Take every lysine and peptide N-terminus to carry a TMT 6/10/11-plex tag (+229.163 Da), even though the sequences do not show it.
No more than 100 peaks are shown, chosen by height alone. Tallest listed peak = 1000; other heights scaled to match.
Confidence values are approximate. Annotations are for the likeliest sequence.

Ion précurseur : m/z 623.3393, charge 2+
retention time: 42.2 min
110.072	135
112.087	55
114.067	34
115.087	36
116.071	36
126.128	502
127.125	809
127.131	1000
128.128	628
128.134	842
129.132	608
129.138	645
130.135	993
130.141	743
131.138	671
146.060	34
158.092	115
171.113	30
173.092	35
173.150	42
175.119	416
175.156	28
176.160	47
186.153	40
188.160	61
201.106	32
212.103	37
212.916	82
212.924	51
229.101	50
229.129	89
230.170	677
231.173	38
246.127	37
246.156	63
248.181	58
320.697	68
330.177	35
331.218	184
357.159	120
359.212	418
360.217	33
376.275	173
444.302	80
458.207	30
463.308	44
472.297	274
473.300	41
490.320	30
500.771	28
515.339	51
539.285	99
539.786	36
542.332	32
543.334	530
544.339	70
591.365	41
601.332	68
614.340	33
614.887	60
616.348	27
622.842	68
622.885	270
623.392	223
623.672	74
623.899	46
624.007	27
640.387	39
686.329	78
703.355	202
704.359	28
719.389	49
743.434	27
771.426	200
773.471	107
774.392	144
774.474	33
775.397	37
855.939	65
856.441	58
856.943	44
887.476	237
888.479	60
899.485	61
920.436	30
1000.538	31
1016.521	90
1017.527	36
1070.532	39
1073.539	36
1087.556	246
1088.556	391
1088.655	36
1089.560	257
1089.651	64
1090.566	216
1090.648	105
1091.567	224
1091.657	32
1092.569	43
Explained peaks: y1 +R 175.119; y2 +A 246.156; y6 703.355; y7 +A 774.392; y8 +L 887.476; b1 +E 359.212; b2 +L 472.297; b3 +A 543.334; b4 +P 640.387; b5 +M 771.426; b6 +Q 899.485; b7 +T 1000.538; y1-NH3 158.092; y2-NH3 229.129; y3-NH3 330.177; y6-NH3 686.329; a1 331.218; a2 444.302; a3 515.339; a5 743.434; prec-H2O(2+) 614.340; TA internal 173.092; PM-CO internal 201.106; PM internal 229.101; PMQ internal 357.159; PMQT internal 458.207; immonium R-NH3 112.087; cleaved tag 230.170; tag reporter 126.128; tag reporter 127.125; tag reporter 127.131; tag reporter 128.128; tag reporter 128.134; tag reporter 129.132; tag reporter 129.138; tag reporter 130.135; tag reporter 130.141; tag reporter 131.138; cleaved tag M+1 231.173; b1 M+1 360.217; b2 M+1 473.300; b3 M+1 544.339; y6 M+1 704.359; y7 M+1 775.397; y8 M+1 888.479
Best candidate: ELAPMQTAR [secure, 99%]
Modified residues: only the fixed ones
Elemental formula: C50[13C]4H93N14[15N]O16S
Mass error: -8.8 ppm
From protein: Kelch like family member 40 (KLHL40, A0A9L0R737)
Position in protein: 527-535
Taxon: Equus caballus
Observed mass: 1244.664 Da
Residues the ladder does not order: none

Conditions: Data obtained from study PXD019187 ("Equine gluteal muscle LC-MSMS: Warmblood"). Sample organism: Equus caballus. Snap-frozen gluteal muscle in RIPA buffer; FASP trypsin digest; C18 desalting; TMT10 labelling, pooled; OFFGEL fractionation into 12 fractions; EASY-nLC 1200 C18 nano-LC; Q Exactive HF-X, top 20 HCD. Recorded for this sample: strain: Warmblood; material: gluteus medius muscle; mixed groups: myofibrillar myopathy and control horses in one TMT10 set; extract: RIPA buffer protein extract, tryptic peptides. Cleavage enzyme: trypsin.